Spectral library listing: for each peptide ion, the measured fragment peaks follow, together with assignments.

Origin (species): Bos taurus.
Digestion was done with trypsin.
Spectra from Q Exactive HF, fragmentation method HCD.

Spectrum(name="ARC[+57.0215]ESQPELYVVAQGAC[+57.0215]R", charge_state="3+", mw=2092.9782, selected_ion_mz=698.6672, ms2=[(147.112,10),(150.076,11),(175.118,20,"y1"),(216.503,37),(216.528,100),(227.102,21,"internal PE"),(249.122,16),(304.098,22),(304.138,22),(463.209,31,"y4"),(499.301,16),(591.261,21,"y5"),(662.302,31,"y6"),(732.308,33,"b6"),(757.412,20),(761.368,46,"y7"),(860.441,19,"y8"),(958.417,15,"b8"),(1071.490,20,"b9")])
Confidence: almost certain, 99%

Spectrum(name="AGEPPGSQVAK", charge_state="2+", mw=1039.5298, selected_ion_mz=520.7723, ms2=[(147.113,33,"y1"),(149.044,4),(155.045,4),(155.082,5),(157.061,8),(164.118,3),(166.061,4),(170.044,4),(171.076,3),(172.071,11),(175.120,6),(181.097,5),(183.113,4),(185.055,7),(185.093,4),(187.071,17),(187.107,5),(195.111,4),(200.139,4,"y2-H2O"),(201.124,3,"y2-NH3"),(202.083,7),(203.065,5),(209.092,5),(212.141,4),(216.438,9),(216.465,17),(218.149,8,"y2"),(220.109,4),(226.119,3),(227.103,17),(229.118,4),(230.114,4,"a3"),(230.151,5),(231.097,3),(237.135,10),(238.605,3),(240.098,3,"b3-H2O"),(240.135,9),(241.081,6),(248.161,41),(249.125,5),(252.109,8),(258.110,14,"b3"),(259.093,6),(272.171,9),(275.125,9),(277.120,4),(284.124,6,"internal GEP"),(285.132,3),(298.138,5),(299.062,4),(300.061,7),(304.105,8),(312.138,5),(321.130,5),(322.117,5),(339.141,14),(343.696,14,"y7++"),(358.158,3),(359.195,16),(368.150,4),(370.173,4,"internal PGSQ"),(376.661,7),(377.155,4),(377.204,6),(392.162,4),(392.222,100,"y8++"),(413.166,4),(431.180,10),(448.205,13),(459.174,9),(467.221,4,"internal PPGSQ"),(469.178,3),(469.248,6),(476.198,22),(477.689,8),(478.193,9),(488.235,10),(506.244,18),(555.291,4),(560.222,3),(565.314,13),(566.306,17),(578.240,5),(589.329,8,"y6"),(605.315,12),(623.269,6),(635.294,4),(637.328,7),(652.338,4),(655.339,4),(686.384,65,"y7"),(720.338,9),(753.307,3),(765.408,4),(783.437,70,"y8"),(804.407,8),(807.370,20),(936.410,7),(954.368,9)])
Confidence: almost certain, 98%

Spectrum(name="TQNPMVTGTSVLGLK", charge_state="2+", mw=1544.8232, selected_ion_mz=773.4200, ms2=[(147.113,16,"y1"),(153.102,4),(175.120,6),(177.102,9),(185.091,4),(195.077,23),(199.180,60),(201.106,8,"internal PM-CO"),(212.103,21,"b2-H2O"),(213.087,16,"b2-NH3"),(216.225,49),(226.081,4),(227.176,20),(229.100,9,"internal PM"),(230.114,100,"b2"),(242.151,5),(243.110,9,"internal QN"),(244.092,6),(258.146,11,"internal VTG"),(275.172,7),(304.091,7),(304.134,15),(309.120,4),(317.220,13,"y3"),(327.129,10,"b3-NH3"),(328.169,9,"internal PMV"),(343.145,11,"internal NPM"),(344.157,28,"b3"),(346.212,7),(347.317,4),(417.242,6),(430.303,9,"y4"),(442.213,5,"internal NPMV"),(477.161,4),(488.237,8),(504.276,16),(529.374,4,"y5"),(555.234,5),(575.320,18),(601.845,5,"y12++"),(671.315,6,"b6"),(674.335,5),(686.332,8),(706.359,14),(717.460,6),(775.484,8),(777.390,8),(848.424,6),(849.429,8),(875.521,53,"y9"),(924.929,5),(943.490,18),(944.507,5),(974.580,21,"y10"),(979.094,5),(1037.965,8),(1078.473,7),(1105.624,7,"y11"),(1177.538,6),(1202.396,6),(1202.683,71,"y12"),(1316.723,25,"y13")])
Confidence: almost certain, 99%

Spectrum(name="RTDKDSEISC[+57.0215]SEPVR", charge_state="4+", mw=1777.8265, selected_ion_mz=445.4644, ms2=[(141.102,2),(143.082,2),(147.066,2),(147.113,7),(149.045,17),(150.046,1),(155.082,3),(157.061,2),(157.109,1,"y1-H2O"),(158.093,3,"y1-NH3"),(166.062,2),(167.055,7),(169.099,3),(169.134,3),(171.076,2),(171.149,3),(175.119,17,"y1"),(185.092,2),(185.166,4),(186.124,3,"y3++"),(189.088,2),(197.128,2),(199.072,5),(201.124,2),(216.925,13),(217.082,4),(218.150,4),(225.043,3),(234.146,1),(241.082,3),(246.157,2),(251.150,6),(259.093,2),(272.173,3),(273.174,5),(274.186,3,"y2"),(304.117,5),(324.987,4),(341.018,37),(341.062,3),(343.000,3),(345.191,2,"a3"),(354.215,3,"y3-NH3"),(359.029,100),(371.241,36,"y3"),(373.181,2,"b3"),(380.191,2),(390.207,2),(407.685,2,"b7-H2O++"),(413.216,2),(417.195,2),(424.193,2),(429.089,15),(436.234,2),(437.213,3),(440.270,2),(454.242,2),(459.234,2),(461.759,5),(477.229,1),(482.279,3),(500.286,4,"y4"),(511.289,2),(516.318,2),(516.750,2,"b9++"),(517.772,2),(542.254,2),(561.767,4),(563.267,3),(568.312,2),(570.254,2),(587.314,3,"y5"),(597.251,3),(650.303,2),(653.374,2),(655.338,3),(691.364,3),(698.283,2),(726.291,3),(754.422,3),(809.419,2),(825.461,2),(901.398,2),(919.411,2),(1802.997,1)])
Confidence: almost certain, 98%